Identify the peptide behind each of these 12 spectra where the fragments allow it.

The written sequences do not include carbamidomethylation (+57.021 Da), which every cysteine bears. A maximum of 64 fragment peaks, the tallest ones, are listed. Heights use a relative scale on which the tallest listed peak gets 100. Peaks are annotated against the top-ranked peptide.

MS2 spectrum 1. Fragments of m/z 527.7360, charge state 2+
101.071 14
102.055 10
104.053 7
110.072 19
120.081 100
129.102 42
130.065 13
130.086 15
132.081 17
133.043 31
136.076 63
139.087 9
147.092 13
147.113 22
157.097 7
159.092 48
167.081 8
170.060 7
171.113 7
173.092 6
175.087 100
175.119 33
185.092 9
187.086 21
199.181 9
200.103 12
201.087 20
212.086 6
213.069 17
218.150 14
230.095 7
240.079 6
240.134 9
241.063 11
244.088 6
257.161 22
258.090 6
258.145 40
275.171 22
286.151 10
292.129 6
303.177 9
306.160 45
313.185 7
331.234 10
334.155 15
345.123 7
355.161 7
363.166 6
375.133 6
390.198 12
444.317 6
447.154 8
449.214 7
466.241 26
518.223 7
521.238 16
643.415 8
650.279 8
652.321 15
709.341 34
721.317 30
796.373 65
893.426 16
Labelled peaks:
m/z 147.113: y1 +K
m/z 275.171: y2 +Q
m/z 390.198: y3 +D
m/z 521.238: y4 +M
m/z 650.279: y5 +E
m/z 721.317: y6 +A
m/z 334.155: b2 +FW
m/z 129.102: y1-H2O
m/z 130.086: y1-NH3
m/z 257.161: y2-H2O
m/z 258.145: y2-NH3
m/z 306.160: a2
m/z 375.133: int. MDQ
m/z 447.154: int. AEMD
m/z 101.071: imm Q
m/z 102.055: imm E
m/z 104.053: imm M
m/z 120.081: imm F
m/z 159.092: imm W
Peptide call: FWAEMDQK
Estimated probability: 99%
Monoisotopic mass: 1053.4590 Da
Precursor mass error: -1.4 ppm
Matched intensity: 40%
Bonds covered: 6 of 7
From protein: Fatty acid synthase subunit beta (cel-2, V5IMJ4)
Position in protein: 876-883

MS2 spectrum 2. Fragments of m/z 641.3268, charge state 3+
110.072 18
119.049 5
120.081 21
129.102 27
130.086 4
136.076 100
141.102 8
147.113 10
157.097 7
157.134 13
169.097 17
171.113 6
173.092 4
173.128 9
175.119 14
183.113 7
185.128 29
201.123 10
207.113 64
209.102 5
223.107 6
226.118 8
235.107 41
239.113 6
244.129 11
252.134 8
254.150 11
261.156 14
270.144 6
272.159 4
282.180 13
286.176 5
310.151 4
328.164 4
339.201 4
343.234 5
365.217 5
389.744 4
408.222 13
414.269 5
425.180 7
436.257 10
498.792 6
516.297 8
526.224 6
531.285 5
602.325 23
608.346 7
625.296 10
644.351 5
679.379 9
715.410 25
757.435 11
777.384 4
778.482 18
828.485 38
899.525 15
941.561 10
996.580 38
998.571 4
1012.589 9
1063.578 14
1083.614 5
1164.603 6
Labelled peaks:
m/z 147.113: y1 +K
m/z 261.156: y2 +N
m/z 408.222: y3 +F
m/z 608.346: y5 +SI
m/z 679.379: y6 +A
m/z 1063.578: y10
m/z 235.107: b2 +YA
m/z 129.102: y1-H2O
m/z 130.086: y1-NH3
m/z 244.129: y2-NH3
m/z 207.113: a2
m/z 254.150: int. AVT-H2O
m/z 272.159: int. AVT
m/z 310.151: int. AHT
m/z 425.180: int. TDAH
m/z 110.072: imm H
m/z 120.081: imm F
m/z 136.076: imm Y
Peptide call: YAVTDAHTPSSIASIFNK
Estimated probability: 90%
Monoisotopic mass: 1920.9581 Da
Precursor mass error: +0.2 ppm
Matched intensity: 45%
Bonds covered: 7 of 17
From protein: assimilatory sulfite reductase (NADPH) (cys-2, Q7RZE3)
Position in protein: 357-374

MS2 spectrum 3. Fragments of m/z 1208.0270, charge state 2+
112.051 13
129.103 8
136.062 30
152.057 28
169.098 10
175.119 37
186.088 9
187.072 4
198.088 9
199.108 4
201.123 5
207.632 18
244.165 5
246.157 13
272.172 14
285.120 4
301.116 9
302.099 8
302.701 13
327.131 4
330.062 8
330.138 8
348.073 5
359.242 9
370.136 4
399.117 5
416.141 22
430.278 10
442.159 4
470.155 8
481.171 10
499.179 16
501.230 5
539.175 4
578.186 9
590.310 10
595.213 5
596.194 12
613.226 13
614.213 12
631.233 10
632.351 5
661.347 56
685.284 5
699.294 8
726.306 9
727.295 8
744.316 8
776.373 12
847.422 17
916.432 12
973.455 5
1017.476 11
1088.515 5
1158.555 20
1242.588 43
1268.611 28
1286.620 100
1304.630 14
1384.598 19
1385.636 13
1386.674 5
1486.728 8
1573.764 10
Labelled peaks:
m/z 175.119: y1 +R
m/z 246.157: y2 +A
m/z 359.242: y3 +L
m/z 430.278: y4 +A
m/z 590.310: y5 +C
m/z 661.347: y6 +A
m/z 776.373: y7 +D
m/z 1384.598: y13
m/z 330.138: b4
m/z 631.233: b7 +GED
m/z 744.316: b8 +I
m/z 916.432: y9-H3PO4
m/z 1017.476: y10-H3PO4
m/z 1088.515: y11-H3PO4
m/z 1286.620: y13-H3PO4
m/z 1486.728: y15-H3PO4
m/z 1573.764: y16-H3PO4
m/z 198.088: b3-H2O
m/z 370.136: b5-NH3
m/z 499.179: b6-NH3
m/z 613.226: b7-H2O
m/z 614.213: b7-NH3
m/z 726.306: b8-H2O
m/z 727.295: b8-NH3
m/z 186.088: int. AN
m/z 187.072: int. GE
m/z 199.108: int. PT
m/z 201.123: int. IS
m/z 301.116: int. NGE
m/z 302.099: int. GED
m/z 416.141: int. NGED
Peptide call: GSANGEDISTVPTATS(ph)ADACALAR
Estimated probability: 90%
Could also be: GSANGEDISTVPTAT(ph)SADACALAR, 5%
The doubt is over which residue is modified.
Monoisotopic mass: 2414.0421 Da
Precursor mass error: -1.1 ppm
Matched intensity: 55%
Bonds covered: 11 of 23
From protein: Sulfate permease 2 (cys-14, P23622)
Position in protein: 757-780

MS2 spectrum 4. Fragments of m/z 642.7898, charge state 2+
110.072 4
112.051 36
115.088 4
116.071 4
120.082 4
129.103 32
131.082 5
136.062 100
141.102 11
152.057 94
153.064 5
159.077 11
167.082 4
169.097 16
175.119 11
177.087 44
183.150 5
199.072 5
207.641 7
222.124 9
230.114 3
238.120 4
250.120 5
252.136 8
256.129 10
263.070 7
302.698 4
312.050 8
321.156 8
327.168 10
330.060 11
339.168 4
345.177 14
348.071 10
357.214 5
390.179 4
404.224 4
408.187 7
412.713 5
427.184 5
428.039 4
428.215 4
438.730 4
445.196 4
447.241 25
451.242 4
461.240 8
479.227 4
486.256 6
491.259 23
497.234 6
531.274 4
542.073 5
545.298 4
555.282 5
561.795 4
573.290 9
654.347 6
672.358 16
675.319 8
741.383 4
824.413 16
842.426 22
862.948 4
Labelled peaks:
m/z 177.087: y2 +SA
m/z 345.177: y4 +PA
m/z 357.214: b3 +KVE
m/z 486.256: b4 +E
m/z 573.290: b5 +S
m/z 672.358: b6 +V
m/z 159.077: y2-H2O
m/z 230.114: y3-H2O
m/z 327.168: y4-H2O
m/z 428.215: y5-H3PO4
m/z 555.282: b5-H2O
m/z 654.347: b6-H2O
m/z 741.383: b7-H2O
m/z 842.426: b8-H3PO4
m/z 238.120: int. PAS-H2O
m/z 256.129: int. PAS
m/z 445.196: int. VEES
Peptide call: KVEESVST(ph)PASA
Estimated probability: 80%
Could also be: KVEESVS(ph)TPASA, 15%
The doubt is over which residue is modified.
From protein: tRNA (adenine(58)-N(1))-methyltransferase non-catalytic subunit TRM6 (NCU09571, Q7S4M9)
Position in protein: 608-619

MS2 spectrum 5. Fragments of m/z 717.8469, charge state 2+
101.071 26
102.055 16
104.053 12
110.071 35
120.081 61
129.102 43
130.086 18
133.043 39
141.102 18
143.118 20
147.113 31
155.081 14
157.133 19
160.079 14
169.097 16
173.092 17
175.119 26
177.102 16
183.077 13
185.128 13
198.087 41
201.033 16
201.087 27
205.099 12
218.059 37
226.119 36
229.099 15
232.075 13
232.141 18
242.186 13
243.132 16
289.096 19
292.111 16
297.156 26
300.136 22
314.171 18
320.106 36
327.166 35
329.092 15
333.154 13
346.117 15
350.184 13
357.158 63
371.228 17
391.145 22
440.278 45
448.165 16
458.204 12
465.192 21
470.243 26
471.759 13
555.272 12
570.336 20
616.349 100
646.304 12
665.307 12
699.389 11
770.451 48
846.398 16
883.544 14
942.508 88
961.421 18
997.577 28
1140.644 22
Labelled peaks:
m/z 147.113: y1 +K
m/z 616.349: y5
m/z 942.508: y8 +PQT
m/z 471.759: y8++
m/z 218.059: b2 +GC
m/z 289.096: b3 +A
m/z 346.117: b4 +G
m/z 129.102: y1-H2O
m/z 130.086: y1-NH3
m/z 242.186: y2-H2O
m/z 371.228: y3-NH3
m/z 699.389: y6-H2O
m/z 327.166: int. PQT
m/z 357.158: int. PMQ
m/z 458.204: int. QTPM
m/z 470.243: int. PMQI
m/z 101.071: imm Q
m/z 104.053: imm M
m/z 120.081: imm F
m/z 133.043: imm C(cam)
Peptide call: GCAGFPQTPMQIK
Estimated probability: 99%
Monoisotopic mass: 1433.6795 Da
Precursor mass error: -0.2 ppm
Matched intensity: 43%
Bonds covered: 6 of 12
From protein: Crh-like protein (NCU05974, Q7S222)
Position in protein: 190-202

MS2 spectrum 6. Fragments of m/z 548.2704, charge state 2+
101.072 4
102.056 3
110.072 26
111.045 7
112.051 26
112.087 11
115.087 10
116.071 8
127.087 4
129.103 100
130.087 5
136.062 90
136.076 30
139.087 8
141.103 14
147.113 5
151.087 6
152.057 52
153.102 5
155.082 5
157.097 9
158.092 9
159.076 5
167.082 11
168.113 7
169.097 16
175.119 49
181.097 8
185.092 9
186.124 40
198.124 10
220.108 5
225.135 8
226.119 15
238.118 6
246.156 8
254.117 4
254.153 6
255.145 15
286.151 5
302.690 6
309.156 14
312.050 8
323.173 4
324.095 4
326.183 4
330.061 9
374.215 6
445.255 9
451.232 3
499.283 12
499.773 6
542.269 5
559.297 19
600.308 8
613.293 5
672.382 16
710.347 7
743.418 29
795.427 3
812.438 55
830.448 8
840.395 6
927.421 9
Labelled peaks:
m/z 175.119: y1 +R
m/z 374.215: y3 +AQ
m/z 445.255: y4 +A
m/z 559.297: y5 +N
m/z 672.382: y6 +L
m/z 743.418: y7 +A
m/z 186.124: b2 +GK
m/z 158.092: y1-NH3
m/z 286.151: y2-NH3
m/z 542.269: y5-NH3
m/z 812.438: y8-H3PO4
m/z 168.113: b2-H2O
m/z 169.097: b2-NH3
m/z 255.145: b3-H3PO4
m/z 326.183: b4-H3PO4
m/z 499.283: precursor-H3PO4++
m/z 101.072: imm Q
m/z 112.087: imm R-NH3
Peptide call: GKS(ph)ALNAAQR
Estimated probability: 99%
Monoisotopic mass: 1094.5234 Da
Precursor mass error: +2.6 ppm
Matched intensity: 34%
Bonds covered: 7 of 9
From protein: Multiprotein-bridging factor 1 (mbf-1, Q871W6)
Position in protein: 29-38

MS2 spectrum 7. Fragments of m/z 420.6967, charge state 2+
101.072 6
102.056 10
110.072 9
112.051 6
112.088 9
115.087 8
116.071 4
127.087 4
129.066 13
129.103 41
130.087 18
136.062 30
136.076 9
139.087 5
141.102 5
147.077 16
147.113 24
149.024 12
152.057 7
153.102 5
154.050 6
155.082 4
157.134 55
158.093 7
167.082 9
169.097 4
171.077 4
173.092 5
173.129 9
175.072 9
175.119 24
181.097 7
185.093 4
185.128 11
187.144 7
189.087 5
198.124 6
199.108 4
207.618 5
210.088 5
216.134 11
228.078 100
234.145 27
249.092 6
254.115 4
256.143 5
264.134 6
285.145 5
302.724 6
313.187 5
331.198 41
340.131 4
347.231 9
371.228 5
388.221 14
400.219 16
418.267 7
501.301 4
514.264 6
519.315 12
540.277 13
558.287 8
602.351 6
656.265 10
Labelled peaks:
m/z 147.113: y1 +K
m/z 234.145: y2 +S
m/z 331.198: y3 +P
m/z 656.265: y6 +GTS(ph)
m/z 185.128: b2 +AL
m/z 129.103: y1-H2O
m/z 130.087: y1-NH3
m/z 216.134: y2-H2O
m/z 313.187: y3-H2O
m/z 400.219: y4-H3PO4
m/z 558.287: y6-H3PO4
m/z 157.134: a2
Peptide call: ALGTS(ph)PSK
Estimated probability: 90%
Could also be: ALGT(ph)SPSK, 5%
The doubt is over which residue is modified.
Monoisotopic mass: 839.3790 Da
Precursor mass error: -0.2 ppm
Matched intensity: 35%
Bonds covered: 4 of 7
From protein: Serine/threonine-protein kinase apg-1 (apg-1, Q7RX99)
Position in protein: 581-588

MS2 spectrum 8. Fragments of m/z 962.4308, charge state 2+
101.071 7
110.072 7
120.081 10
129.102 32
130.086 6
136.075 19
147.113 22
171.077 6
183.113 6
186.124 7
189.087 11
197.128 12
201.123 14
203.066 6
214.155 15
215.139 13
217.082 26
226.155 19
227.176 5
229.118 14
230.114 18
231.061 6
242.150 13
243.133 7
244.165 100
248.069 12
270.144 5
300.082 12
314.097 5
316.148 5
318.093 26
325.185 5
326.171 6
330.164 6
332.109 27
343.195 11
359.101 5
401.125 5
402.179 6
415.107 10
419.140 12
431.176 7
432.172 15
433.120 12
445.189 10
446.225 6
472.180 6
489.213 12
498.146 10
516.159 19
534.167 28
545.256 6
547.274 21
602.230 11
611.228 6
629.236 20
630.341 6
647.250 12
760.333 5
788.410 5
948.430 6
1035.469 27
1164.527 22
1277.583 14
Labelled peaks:
m/z 147.113: y1 +K
m/z 244.165: y2 +P
m/z 446.225: y4 +SD
m/z 547.274: y5 +T
m/z 788.410: y7 +LQ
m/z 948.430: y8 +C
m/z 1035.469: y9 +S
m/z 1164.527: y10 +E
m/z 1277.583: y11 +L
m/z 217.082: b2 +TD
m/z 332.109: b3 +D
m/z 419.140: b4 +S
m/z 534.167: b5 +D
m/z 647.250: b6 +L
m/z 760.333: b7 +L
m/z 129.102: y1-H2O
m/z 130.086: y1-NH3
m/z 226.155: y2-H2O
m/z 314.097: b3-H2O
m/z 401.125: b4-H2O
m/z 516.159: b5-H2O
m/z 629.236: b6-H2O
m/z 189.087: a2
m/z 201.123: int. DL-CO
m/z 203.066: int. DS
m/z 214.155: int. LQ-CO
m/z 215.139: int. LE-CO
m/z 227.176: int. LL
m/z 229.118: int. DL
m/z 230.114: int. QT
m/z 231.061: int. DD
m/z 242.150: int. LQ
m/z 243.133: int. LE
m/z 248.069: int. SC
m/z 300.082: int. DDS-H2O
m/z 316.148: int. SDL
m/z 318.093: int. DDS
m/z 325.185: int. LQT-H2O
m/z 330.164: int. LES
m/z 343.195: int. LQT
m/z 402.179: int. CLQ
m/z 431.176: int. DSDL
m/z 432.172: int. QTSD
m/z 433.120: int. DDSD
m/z 489.213: int. SCLQ
m/z 101.071: imm Q
Peptide call: TDDSDLLESCLQTSDPK
Estimated probability: 99%
Monoisotopic mass: 1922.8415 Da
Precursor mass error: +2.9 ppm
Matched intensity: 82%
Bonds covered: 13 of 16
From protein: Small-subunit processome Utp12 domain-containing protein (NCU08421, Q7SBY7)
Position in protein: 180-196

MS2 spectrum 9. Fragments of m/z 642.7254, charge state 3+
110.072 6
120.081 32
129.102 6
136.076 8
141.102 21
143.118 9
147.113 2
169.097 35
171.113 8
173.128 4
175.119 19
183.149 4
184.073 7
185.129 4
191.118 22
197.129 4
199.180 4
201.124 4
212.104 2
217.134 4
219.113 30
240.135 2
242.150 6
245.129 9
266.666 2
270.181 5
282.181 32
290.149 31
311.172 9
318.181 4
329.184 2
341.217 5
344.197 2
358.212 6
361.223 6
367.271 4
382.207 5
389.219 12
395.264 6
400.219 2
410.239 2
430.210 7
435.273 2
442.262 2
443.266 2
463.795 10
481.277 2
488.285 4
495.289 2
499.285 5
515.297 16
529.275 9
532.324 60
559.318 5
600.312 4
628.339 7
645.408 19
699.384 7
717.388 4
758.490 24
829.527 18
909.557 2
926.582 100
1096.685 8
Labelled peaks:
m/z 175.119: y1 +R
m/z 435.273: y3 +FL
m/z 532.324: y4 +P
m/z 266.666: y4++
m/z 645.408: y5 +L
m/z 758.490: y6 +L
m/z 829.527: y7 +A
m/z 926.582: y8 +P
m/z 463.795: y8++
m/z 1096.685: y10 +GI
m/z 219.113: b2 +AF
m/z 290.149: b3 +A
m/z 389.219: b4 +V
m/z 488.285: b5 +V
m/z 559.318: b6 +A
m/z 717.388: b8 +SA
m/z 515.297: y4-NH3
m/z 909.557: y8-NH3
m/z 628.339: b7-H2O
m/z 699.384: b8-H2O
m/z 191.118: a2
m/z 361.223: a4
m/z 141.102: int. PA-CO
m/z 143.118: int. AV-CO
m/z 169.097: int. PA
m/z 171.113: int. AV
m/z 185.129: int. AL
m/z 217.134: int. PF-CO
m/z 242.150: int. ALG
m/z 245.129: int. PF
m/z 270.181: int. AVV
m/z 282.181: int. IPA
m/z 318.181: int. FAV
m/z 329.184: int. VASA
m/z 341.217: int. AVVA
m/z 358.212: int. LPF
m/z 395.264: int. IPAL
m/z 120.081: imm F
Peptide call: AFAVVASALGIPALLPFLR
Estimated probability: 99%
Monoisotopic mass: 1925.1502 Da
Precursor mass error: +2.1 ppm
Matched intensity: 85%
Bonds covered: 14 of 18
From protein: U2 snRNP component prp10 (NCU03042, Q7SDG6)
Position in protein: 545-563

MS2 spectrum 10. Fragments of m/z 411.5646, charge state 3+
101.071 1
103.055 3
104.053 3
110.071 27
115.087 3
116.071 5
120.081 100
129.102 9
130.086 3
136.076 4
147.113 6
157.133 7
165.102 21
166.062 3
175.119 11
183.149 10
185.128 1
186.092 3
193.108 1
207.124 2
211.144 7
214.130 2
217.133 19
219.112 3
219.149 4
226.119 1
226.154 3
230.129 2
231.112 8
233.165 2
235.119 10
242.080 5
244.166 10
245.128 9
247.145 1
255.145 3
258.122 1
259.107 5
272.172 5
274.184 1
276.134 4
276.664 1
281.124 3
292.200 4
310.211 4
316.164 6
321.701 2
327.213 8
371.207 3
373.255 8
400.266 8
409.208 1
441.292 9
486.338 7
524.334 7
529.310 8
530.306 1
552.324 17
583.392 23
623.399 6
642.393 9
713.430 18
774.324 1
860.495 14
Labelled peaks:
m/z 175.119: y1 +R
m/z 272.172: y2 +P
m/z 400.266: y3 +K
m/z 529.310: y4 +E
m/z 642.393: y5 +L
m/z 321.701: y5++
m/z 713.430: y6 +A
m/z 860.495: y7 +F
m/z 276.134: b2 +FQ
m/z 255.145: y2-NH3
m/z 258.122: b2-H2O
m/z 259.107: b2-NH3
m/z 316.164: int. PFA
m/z 101.071: imm Q
m/z 120.081: imm F
Peptide call: FQPFALEKPR
Estimated probability: 99%
Monoisotopic mass: 1231.6713 Da
Precursor mass error: +0.5 ppm
Matched intensity: 39%
Bonds covered: 8 of 9
From protein: Mannose-1-phosphate guanyltransferase (NCU02414, Q7S4E5)
Position in protein: 44-53

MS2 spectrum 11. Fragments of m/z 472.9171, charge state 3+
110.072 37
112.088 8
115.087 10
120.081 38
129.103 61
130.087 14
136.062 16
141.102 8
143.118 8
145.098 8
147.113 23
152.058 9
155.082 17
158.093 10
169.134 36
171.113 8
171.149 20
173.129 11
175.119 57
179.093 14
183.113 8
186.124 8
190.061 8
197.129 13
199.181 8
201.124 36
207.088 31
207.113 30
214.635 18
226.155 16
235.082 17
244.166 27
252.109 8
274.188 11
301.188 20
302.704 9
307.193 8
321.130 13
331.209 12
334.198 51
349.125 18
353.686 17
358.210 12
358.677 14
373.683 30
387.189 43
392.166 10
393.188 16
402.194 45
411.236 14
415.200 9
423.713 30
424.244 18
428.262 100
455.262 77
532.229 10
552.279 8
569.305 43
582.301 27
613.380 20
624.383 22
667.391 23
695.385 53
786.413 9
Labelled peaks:
m/z 175.119: y1 +R
m/z 274.188: y2 +V
m/z 331.209: y3 +G
m/z 428.262: y4 +P
m/z 214.635: y4++
m/z 624.383: y6 +PV
m/z 582.301: y11++
m/z 158.093: y1-NH3
m/z 411.236: y4-NH3
m/z 695.385: b7-H3PO4
m/z 112.088: imm R-NH3
Peptide call: RPTSAS(ph)LPVPGVR
Estimated probability: 75%
Could also be: RPTS(ph)ASLPVPGVR, 15%; RPT(ph)SASLPVPGVR, 5%
The doubt is over which residue is modified.
From protein: Transglutaminase-like domain-containing protein (NCU04382, Q7RZ90)
Position in protein: 125-137

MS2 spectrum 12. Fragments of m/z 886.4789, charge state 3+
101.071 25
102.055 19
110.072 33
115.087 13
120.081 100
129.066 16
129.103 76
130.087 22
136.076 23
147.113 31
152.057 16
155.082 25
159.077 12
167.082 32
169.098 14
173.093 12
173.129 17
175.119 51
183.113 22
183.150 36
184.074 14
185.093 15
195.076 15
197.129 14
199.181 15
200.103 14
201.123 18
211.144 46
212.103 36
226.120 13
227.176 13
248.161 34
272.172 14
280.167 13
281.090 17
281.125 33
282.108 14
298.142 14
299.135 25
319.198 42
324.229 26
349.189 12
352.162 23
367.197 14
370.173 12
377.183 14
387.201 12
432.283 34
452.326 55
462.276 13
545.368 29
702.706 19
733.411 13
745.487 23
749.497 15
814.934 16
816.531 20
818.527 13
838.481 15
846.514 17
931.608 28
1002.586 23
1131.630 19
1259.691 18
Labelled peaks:
m/z 147.113: y1 +K
m/z 248.161: y2 +T
m/z 319.198: y3 +A
m/z 432.283: y4 +L
m/z 545.368: y5 +L
m/z 745.487: y7 +SI
m/z 816.531: y8 +A
m/z 1002.586: y10 +DA
m/z 1131.630: y11 +E
m/z 1259.691: y13 +GA
m/z 814.934: y18++
m/z 281.090: b2 +IS(ph)
m/z 129.103: y1-H2O
m/z 130.087: y1-NH3
m/z 183.113: b2-H3PO4
m/z 280.167: b3-H3PO4
m/z 367.197: b4-H3PO4
m/z 818.527: b8-H3PO4
m/z 931.608: b9-H3PO4
m/z 200.103: int. AGA
m/z 212.103: int. PGG
m/z 299.135: int. PGGS
m/z 324.229: int. PLL
m/z 370.173: int. PGGSA
m/z 452.326: int. IKPL
m/z 102.055: imm E
Peptide call: IS(ph)PSIKPLLPGGSAGAEDAASILLATK
Estimated probability: 85%
Could also be: ISPS(ph)IKPLLPGGSAGAEDAASILLATK, 15%
The doubt is over which residue is modified.
Monoisotopic mass: 2656.4088 Da
Precursor mass error: +2.3 ppm
Matched intensity: 45%
Bonds covered: 12 of 26
From protein: Phosphorus acquisition-controlling protein (nuc-1, P20824)
Position in protein: 592-618

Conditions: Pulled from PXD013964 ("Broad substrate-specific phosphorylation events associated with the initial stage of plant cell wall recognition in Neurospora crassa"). The biological material was derived from Neurospora crassa. Digestion enzyme: trypsin. Spectra were acquired on Q Exactive.